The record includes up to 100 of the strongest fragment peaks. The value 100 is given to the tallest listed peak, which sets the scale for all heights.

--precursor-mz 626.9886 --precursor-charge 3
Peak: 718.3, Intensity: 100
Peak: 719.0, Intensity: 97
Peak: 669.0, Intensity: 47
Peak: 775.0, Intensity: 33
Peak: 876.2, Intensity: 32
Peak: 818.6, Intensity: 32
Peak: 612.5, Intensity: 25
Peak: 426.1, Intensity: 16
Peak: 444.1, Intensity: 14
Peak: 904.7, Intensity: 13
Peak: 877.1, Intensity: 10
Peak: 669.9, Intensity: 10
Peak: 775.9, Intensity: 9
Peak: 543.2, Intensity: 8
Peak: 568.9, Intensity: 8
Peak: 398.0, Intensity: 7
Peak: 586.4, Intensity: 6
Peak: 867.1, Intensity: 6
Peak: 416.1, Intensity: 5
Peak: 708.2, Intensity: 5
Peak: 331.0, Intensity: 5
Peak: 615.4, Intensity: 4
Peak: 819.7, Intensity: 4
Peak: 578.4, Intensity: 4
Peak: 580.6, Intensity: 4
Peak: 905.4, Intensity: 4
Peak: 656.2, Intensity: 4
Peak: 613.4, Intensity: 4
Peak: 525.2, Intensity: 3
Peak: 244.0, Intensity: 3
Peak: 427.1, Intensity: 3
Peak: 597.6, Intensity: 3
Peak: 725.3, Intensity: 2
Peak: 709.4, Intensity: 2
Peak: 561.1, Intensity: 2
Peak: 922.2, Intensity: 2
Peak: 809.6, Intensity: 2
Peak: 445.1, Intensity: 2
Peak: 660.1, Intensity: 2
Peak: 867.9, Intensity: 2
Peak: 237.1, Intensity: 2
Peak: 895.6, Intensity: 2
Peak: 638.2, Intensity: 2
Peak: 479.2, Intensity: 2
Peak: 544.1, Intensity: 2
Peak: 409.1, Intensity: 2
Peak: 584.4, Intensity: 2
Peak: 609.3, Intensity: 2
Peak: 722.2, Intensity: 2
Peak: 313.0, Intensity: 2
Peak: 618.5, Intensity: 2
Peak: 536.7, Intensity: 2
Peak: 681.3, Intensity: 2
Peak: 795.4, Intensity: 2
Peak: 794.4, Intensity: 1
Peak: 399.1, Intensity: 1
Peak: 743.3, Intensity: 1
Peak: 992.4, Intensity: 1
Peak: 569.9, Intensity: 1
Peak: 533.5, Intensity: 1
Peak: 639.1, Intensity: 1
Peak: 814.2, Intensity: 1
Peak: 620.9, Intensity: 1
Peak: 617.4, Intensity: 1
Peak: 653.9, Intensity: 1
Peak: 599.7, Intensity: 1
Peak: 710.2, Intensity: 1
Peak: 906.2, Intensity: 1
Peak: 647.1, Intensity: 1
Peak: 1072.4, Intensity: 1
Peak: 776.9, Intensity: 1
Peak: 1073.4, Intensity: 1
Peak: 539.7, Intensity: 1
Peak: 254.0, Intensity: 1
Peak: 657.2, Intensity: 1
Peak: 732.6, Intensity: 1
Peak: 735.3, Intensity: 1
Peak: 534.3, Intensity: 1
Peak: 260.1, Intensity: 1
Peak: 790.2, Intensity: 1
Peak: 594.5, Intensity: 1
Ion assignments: 561.1 y5, 479.2 b8++, 586.4 b10++ +DV, 660.1 b11++ +F, 867.1 b15++
Assignment: HGYPLILYDVFPDVCK
Certainty: tentative, 45%
Could also be: another sequence or form - tentative, 55%
Neutral mass: 1877.944 Da

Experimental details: Digestion of the proteins employed trypsin. The fragmentation method was CID. MS2 resolution: low (0.5 m/z tolerance).